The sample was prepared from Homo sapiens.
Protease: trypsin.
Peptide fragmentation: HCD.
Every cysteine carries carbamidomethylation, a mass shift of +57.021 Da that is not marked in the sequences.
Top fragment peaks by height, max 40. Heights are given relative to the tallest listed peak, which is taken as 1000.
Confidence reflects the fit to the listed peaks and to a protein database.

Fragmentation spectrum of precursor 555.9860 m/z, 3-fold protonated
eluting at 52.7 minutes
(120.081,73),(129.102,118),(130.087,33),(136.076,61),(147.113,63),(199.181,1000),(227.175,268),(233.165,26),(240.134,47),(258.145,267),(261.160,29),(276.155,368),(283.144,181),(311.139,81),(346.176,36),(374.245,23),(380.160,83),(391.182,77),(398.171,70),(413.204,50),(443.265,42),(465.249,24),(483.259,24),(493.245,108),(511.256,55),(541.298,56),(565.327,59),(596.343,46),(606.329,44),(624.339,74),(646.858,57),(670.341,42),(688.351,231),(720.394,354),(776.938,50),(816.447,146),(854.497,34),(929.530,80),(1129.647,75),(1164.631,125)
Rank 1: IIFYSLIKPSIN[Deamidated]EK (confident, 99%)
Modifications: deamidation on N12
Calculated mass: 1664.9389 Da
Error: -1.6 ppm
Bonds covered: 11 of 13
Annotated peaks:
(120.081,73) = immonium F,(129.102,118) = y1-18,(130.087,33) = y1-17,(136.076,61) = immonium Y,(147.113,63) = y1,(199.181,1000) = a2,(227.175,268) = b2,(233.165,26) = IF-28 internal,(240.134,47) = ?,(258.145,267) = y2-18,(261.160,29) = IF internal,(276.155,368) = y2,(283.144,181) = FY-28 internal,(311.139,81) = FY internal,(346.176,36) = ?,(374.245,23) = b3,(380.160,83) = FYS-18 internal,(391.182,77) = y3,(398.171,70) = FYS internal,(413.204,50) = PSIN[Deamidated] internal,(443.265,42) = ?,(465.249,24) = ?,(483.259,24) = ?,(493.245,108) = ?,(511.256,55) = IFYS internal,(541.298,56) = ?,(565.327,59) = y10^2,(596.343,46) = a5,(606.329,44) = b5-18,(624.339,74) = b5,(646.858,57) = y11^2,(670.341,42) = y6-18,(688.351,231) = y6,(720.394,354) = y12^2,(776.938,50) = y13^2,(816.447,146) = y7,(854.497,34) = ?,(929.530,80) = y8,(1129.647,75) = y10,(1164.631,125) = ?